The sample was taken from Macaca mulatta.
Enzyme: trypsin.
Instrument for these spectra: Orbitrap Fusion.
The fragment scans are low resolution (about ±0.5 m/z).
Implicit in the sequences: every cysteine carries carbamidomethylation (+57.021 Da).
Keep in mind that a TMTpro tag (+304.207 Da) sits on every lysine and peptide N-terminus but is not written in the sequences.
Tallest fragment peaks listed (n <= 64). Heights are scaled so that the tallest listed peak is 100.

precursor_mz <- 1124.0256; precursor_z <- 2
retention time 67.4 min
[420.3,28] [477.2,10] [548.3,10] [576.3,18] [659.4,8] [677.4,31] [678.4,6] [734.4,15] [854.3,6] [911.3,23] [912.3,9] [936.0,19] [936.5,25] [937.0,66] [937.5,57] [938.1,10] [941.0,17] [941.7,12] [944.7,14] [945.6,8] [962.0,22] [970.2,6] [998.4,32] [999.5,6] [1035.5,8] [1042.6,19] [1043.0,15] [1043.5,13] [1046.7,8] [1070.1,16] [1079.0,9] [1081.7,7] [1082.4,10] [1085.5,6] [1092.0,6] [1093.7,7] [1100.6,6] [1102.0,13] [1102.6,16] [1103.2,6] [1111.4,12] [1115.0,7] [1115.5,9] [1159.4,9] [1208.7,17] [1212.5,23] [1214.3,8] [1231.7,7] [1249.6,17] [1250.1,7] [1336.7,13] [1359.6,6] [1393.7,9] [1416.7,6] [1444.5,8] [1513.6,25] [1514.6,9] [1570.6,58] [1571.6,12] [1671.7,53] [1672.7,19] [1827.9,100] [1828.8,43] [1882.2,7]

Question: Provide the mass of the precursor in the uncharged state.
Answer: It comes to 2246.037 Da, via (m/z − 1.00728) × 2.

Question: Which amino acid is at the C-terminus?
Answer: R, that is, arginine.

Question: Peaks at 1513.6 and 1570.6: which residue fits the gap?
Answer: With a residue mass of 57.0, glycine (G) matches the gap of 57.0.

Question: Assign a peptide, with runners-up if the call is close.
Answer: DGVTGPGFTLSGSCCQGSR
Reliability: firm, 99%
Competing matches: n/a

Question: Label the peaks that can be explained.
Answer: 1827.9 y18, 1570.6 y15, 1671.7 y16, 1828.8 y18 13C, 998.4 y9, 677.4 b4, 420.3 b1, 1513.6 y14, 1212.5 y11, 911.3 y8, 1672.7 y16 13C, 576.3 b3, 1249.6 b10, 734.4 b5, 1336.7 b11, 1571.6 y15 13C, 1111.4 y10, 477.2 b2, 548.3 a3, 912.3 y8 13C, 1393.7 b12, 1514.6 y14 13C, 1035.5 b8, 659.4 b4-H2O, 1231.7 b10-H2O, 1115.0 precursor-H2O++, 1359.6 y12, 1416.7 y13, 678.4 b4 13C, 999.5 y9 13C, 854.3 y7

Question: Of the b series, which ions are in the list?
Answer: b1, b2, b3, b4, b5, b8, b10, b11 and b12.

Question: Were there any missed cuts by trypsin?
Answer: No site was missed.